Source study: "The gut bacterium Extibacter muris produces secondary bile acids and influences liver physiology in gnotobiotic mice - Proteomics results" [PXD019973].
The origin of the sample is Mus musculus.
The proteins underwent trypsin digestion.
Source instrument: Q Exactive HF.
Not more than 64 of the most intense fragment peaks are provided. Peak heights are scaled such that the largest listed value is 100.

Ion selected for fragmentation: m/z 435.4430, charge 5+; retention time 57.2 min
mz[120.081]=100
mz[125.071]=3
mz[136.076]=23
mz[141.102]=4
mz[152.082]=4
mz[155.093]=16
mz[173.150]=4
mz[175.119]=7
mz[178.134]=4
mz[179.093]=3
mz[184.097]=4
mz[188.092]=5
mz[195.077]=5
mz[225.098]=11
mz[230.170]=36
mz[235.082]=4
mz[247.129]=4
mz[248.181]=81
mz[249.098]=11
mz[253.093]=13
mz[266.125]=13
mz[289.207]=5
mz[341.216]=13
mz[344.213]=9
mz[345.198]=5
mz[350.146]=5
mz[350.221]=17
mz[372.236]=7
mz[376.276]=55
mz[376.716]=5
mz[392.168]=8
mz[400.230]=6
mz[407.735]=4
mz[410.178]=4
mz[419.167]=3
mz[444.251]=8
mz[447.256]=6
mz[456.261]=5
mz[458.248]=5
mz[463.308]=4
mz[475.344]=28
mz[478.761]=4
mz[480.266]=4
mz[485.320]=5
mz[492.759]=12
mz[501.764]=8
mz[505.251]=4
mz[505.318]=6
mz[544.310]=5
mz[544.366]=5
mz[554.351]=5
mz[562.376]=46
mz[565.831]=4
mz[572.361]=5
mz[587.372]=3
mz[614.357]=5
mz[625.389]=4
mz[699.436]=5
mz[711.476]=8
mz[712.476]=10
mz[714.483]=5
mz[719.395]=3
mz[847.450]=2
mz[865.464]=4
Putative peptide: [TMT6plex]-HQGSLYSLFPDHSVK[TMT6plex] - 99%
Calculated mass: 2172.1733 Da
Mass error: +2.4 ppm
Share of listed intensity explained: 56%
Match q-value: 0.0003
From protein: Regucalcin (Rgn, Q64374)
Protein's organism: Mus musculus
Interpreted peaks:
120.081	immonium F
376.276	y1
562.376	y3
230.170	tag ion
475.344	y2
136.076	immonium Y
350.221	y4(2+)
341.216	y4-H2O(2+)
253.093	internal-DH
492.759	b7-H2O(2+)
225.098	internal-HS
501.764	b7(2+)
447.256	y6-H2O(2+)
458.248	b6(2+)
350.146	internal-PDH
376.716	b5(2+)
699.436	y4
456.261	y6(2+)
544.366	y3-H2O
407.735	y5(2+)